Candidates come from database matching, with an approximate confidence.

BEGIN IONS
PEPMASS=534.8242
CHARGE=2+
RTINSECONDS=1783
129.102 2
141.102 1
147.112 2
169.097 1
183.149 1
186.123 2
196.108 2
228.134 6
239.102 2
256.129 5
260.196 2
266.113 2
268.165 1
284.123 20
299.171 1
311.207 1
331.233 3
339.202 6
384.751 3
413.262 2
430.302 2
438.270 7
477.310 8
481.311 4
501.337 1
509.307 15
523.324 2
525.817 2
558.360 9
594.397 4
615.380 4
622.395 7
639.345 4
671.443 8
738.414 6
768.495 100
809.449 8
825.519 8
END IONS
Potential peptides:
1. DK[Carbamidomethyl]PLGAVALK (prob. 0.70)
What each peak is: 129.102 [y1-H2O], 147.112 [y1], 228.134 [internal-GAV], 260.196 [y2], 268.165 [internal-PLG], 284.123 [b2-NH3], 299.171 [internal-GAVA], 331.233 [y3], 339.202 [internal-PLGA], 384.751 [y8++], 430.302 [y4], 438.270 [internal-PLGAV], 477.310 [y9++], 501.337 [y5], 509.307 [internal-PLGAVA], 525.817 [precursor-H2O++], 558.360 [y6], 639.345 [b6], 671.443 [y7], 738.414 [b7], 768.495 [y8], 809.449 [b8]

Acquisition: The sample originates from Solanum tuberosum. The study examines how the potato immune regulator StBPA1 controls pattern-recognition receptor signalling and resistance to bacterial wilt and late blight. This run is an in vitro kinase assay in which recombinant GST-StBPA was incubated with the MBP-StBAK1 kinase domain, and phosphorylation sites on StBPA were mapped by LC-MS/MS. The proteins had been digested by trypsin. Measurements were performed with Q Exactive as the instrument.